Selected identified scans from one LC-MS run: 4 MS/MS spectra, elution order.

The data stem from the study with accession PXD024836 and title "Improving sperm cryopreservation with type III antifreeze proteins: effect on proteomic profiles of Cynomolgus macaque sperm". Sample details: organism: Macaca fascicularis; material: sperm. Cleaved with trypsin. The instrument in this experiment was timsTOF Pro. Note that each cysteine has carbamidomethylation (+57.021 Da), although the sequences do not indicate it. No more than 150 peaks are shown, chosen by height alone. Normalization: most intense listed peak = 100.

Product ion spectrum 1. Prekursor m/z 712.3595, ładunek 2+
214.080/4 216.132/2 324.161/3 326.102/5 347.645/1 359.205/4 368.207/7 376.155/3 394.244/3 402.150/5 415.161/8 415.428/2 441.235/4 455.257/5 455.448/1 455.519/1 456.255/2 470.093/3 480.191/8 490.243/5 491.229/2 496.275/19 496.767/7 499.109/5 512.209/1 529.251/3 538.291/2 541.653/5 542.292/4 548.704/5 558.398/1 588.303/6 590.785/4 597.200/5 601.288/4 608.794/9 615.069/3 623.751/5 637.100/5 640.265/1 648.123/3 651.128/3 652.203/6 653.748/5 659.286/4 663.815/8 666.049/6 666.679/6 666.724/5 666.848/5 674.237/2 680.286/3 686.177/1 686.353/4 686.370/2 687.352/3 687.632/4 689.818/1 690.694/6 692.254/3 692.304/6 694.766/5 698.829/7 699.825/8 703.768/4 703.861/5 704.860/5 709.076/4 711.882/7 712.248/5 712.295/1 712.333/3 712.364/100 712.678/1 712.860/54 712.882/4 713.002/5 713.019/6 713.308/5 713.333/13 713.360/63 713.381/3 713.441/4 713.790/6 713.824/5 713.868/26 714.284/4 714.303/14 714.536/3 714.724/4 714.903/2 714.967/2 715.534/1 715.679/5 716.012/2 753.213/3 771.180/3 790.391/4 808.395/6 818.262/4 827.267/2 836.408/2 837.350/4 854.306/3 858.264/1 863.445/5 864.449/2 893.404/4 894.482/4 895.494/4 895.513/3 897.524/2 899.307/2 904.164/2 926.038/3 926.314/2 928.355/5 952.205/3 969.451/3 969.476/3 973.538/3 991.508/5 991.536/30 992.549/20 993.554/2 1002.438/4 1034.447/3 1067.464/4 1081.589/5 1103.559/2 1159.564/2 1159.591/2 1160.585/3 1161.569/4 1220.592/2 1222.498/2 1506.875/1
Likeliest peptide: GCSKPPWRPPGGK - fairly high
Peak annotations: 455.26 -> y_5 | 496.28 -> y_9²⁺ | 703.86 -> p-NH3²⁺ | 712.36 -> p²⁺ | 712.86 -> p²⁺ iso1 | 894.48 -> y_8 | 969.48 -> b_8 | 991.54 -> y_9 | 1220.59 -> b_11

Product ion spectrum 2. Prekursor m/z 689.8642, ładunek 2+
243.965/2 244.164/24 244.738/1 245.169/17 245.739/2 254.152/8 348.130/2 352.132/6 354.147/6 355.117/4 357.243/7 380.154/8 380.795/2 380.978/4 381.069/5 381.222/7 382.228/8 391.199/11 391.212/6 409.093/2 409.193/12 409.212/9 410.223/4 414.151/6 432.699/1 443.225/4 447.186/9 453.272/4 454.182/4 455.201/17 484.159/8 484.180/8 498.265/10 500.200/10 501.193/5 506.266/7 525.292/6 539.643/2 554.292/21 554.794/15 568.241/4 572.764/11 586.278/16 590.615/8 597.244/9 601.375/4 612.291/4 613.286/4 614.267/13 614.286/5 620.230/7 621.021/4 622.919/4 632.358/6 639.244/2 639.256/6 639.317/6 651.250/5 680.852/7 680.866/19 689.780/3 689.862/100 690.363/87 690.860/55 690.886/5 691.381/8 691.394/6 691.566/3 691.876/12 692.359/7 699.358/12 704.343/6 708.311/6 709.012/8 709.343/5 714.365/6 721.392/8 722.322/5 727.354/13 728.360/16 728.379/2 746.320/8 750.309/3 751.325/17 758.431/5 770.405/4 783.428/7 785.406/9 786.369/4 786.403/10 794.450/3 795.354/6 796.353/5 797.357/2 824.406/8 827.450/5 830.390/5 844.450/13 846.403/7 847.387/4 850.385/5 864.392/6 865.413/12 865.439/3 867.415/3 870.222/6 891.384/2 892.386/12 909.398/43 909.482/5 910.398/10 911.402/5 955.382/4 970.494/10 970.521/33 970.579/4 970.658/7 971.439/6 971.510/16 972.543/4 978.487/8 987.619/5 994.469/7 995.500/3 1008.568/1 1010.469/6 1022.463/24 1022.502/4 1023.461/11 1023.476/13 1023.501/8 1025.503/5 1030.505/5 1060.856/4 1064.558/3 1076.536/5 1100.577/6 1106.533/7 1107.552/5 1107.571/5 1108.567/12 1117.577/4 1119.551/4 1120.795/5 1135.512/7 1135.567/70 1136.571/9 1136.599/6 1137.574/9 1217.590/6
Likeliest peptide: ATVHPDSSNLIPK - high
Peak annotations: 244.16 -> y_2 | 254.15 -> b_3-H2O | 357.24 -> y_3 | 381.22 -> a_4 | 391.21 -> b_4-H2O | 409.21 -> b_4 | 455.20 -> b_9²⁺ | 501.19 -> internal-PDSSN | 506.27 -> b_5 | 554.29 -> y_10²⁺ | 554.79 -> y_10²⁺ iso1 | 680.87 -> p-H2O²⁺ | 689.86 -> p²⁺ | 690.36 -> p²⁺ iso1 | 690.86 -> p²⁺ iso2 | 708.31 -> b_7 | 758.43 -> y_7 | 795.35 -> b_8 | 796.35 -> b_8 iso1 | 797.36 -> b_8 iso2 | 891.38 -> b_9-H2O | 892.39 -> b_9-NH3 | 909.40 -> b_9 | 910.40 -> b_9 iso1 | 911.40 -> b_9 iso2 | 970.52 -> y_9 | 1022.50 -> b_10 | 1107.57 -> y_10 | 1135.57 -> b_11 | 1136.57 -> b_11 iso1 | 1137.57 -> b_11 iso2

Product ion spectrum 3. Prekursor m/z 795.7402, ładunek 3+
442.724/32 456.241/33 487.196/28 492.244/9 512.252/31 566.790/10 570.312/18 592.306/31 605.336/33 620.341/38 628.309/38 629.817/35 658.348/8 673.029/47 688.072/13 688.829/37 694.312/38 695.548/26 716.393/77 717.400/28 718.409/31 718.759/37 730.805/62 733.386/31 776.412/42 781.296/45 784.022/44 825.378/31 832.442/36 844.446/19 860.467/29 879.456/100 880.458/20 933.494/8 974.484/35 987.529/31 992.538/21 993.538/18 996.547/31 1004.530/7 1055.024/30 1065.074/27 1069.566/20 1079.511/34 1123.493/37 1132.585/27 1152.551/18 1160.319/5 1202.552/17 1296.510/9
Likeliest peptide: FISGSLAGVTAQTCIYPMEVLK - fairly high
Peak annotations: 492.24 -> b_5 | 658.35 -> b_7-H2O | 716.39 -> y_6 | 717.40 -> y_6 iso1 | 733.39 -> b_8 | 832.44 -> b_9 | 879.46 -> y_7 | 880.46 -> y_7 iso1 | 933.49 -> b_10 | 992.54 -> y_8 | 993.54 -> y_8 iso1 | 1004.53 -> b_11 | 1132.59 -> b_12

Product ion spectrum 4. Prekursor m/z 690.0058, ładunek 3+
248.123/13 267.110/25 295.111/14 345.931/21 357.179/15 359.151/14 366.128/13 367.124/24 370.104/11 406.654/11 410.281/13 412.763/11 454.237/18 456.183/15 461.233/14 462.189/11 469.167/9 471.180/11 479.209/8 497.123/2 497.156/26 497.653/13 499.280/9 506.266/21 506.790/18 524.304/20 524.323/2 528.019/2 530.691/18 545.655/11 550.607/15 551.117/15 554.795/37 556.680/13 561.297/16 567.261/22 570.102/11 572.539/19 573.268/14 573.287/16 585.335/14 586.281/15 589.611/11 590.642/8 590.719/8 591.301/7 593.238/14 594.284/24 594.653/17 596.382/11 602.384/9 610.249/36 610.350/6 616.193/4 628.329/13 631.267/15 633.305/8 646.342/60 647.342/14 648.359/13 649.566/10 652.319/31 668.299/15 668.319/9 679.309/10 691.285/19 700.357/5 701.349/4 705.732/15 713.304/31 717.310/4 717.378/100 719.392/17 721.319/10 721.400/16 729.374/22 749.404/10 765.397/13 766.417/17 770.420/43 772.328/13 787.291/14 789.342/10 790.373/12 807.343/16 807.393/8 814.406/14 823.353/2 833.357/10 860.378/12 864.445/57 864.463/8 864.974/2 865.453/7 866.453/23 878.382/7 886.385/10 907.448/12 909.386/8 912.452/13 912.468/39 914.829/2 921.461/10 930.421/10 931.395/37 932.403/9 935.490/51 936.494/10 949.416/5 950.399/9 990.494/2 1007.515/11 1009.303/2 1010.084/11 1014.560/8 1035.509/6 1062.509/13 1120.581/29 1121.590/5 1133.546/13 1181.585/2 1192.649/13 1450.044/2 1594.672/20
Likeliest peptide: GATEFATEAALAAFAQETLR - fairly high
Peak annotations: 359.15 -> b_4 | 628.33 -> y_5-H2O | 646.34 -> y_5 | 647.34 -> y_5 iso1 | 700.36 -> y_6-NH3 | 717.38 -> y_6 | 789.34 -> b_8-H2O | 807.34 -> b_8 | 860.38 -> b_9-H2O | 864.46 -> y_7 | 878.38 -> b_9 | 931.40 -> b_10-H2O | 932.40 -> b_10-H2O iso1 | 935.49 -> y_8 | 936.49 -> y_8 iso1 | 949.42 -> b_10 | 1062.51 -> b_11 | 1133.55 -> b_12